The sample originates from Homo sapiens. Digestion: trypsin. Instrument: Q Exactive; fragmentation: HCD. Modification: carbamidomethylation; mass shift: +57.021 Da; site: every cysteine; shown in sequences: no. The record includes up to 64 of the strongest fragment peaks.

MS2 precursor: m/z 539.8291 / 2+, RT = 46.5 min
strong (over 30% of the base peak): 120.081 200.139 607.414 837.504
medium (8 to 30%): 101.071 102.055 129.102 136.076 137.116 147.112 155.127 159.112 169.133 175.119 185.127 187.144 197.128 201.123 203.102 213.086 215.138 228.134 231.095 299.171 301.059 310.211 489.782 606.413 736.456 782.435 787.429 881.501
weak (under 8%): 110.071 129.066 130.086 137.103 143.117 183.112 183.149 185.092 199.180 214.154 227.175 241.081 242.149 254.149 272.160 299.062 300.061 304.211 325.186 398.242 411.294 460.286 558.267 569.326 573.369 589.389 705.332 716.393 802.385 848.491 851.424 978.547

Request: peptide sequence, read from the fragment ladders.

Precursor (2+) at m/z 539.8291: neutral mass 1077.644 Da.

y series, C-terminal residue first, counted from water plus a proton (19.018):
y1 185.127: +166.109 = R(+10.01)
y3 411.294: +226.167 = possibly L/I + L/I
y5 607.414: +196.120 = possibly P + V (order not shown)
y6 736.456: +129.042 = E
y7 837.504: +101.048 = T
From the last y ion up to MH+: 241.15 = possibly L/I + Q (order not shown)

Take a proton (1.007) as the start and read the b series from the N-terminus:
b? 129.066: +128.059 = possibly Q, or A + G (order not shown)
b? 242.149: +113.083 = L/I

From these steps alone: [128.059]LTE[196.120][226.167]R[+10.0083]. L = Leu or Ile.

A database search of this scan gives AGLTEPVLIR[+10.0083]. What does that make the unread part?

The gap of 128.059 is AG, calculated 128.059.
The gap of 196.120 is PV, calculated 196.121.
The gap of 226.167 is LI, calculated 226.168.
Peptide mass: 1077.642 Da (calculated).

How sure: firm, 99%
Assignments:
101.071	a2
102.055	imm E
129.066	b2
185.127	y1
214.154	a3
242.149	b3
254.149	int. GLT-H2O
272.160	int. GLT
304.211	y5++
310.211	int. PVL
325.186	b4-H2O
411.294	y3
607.414	y5
736.456	y6
837.504	y7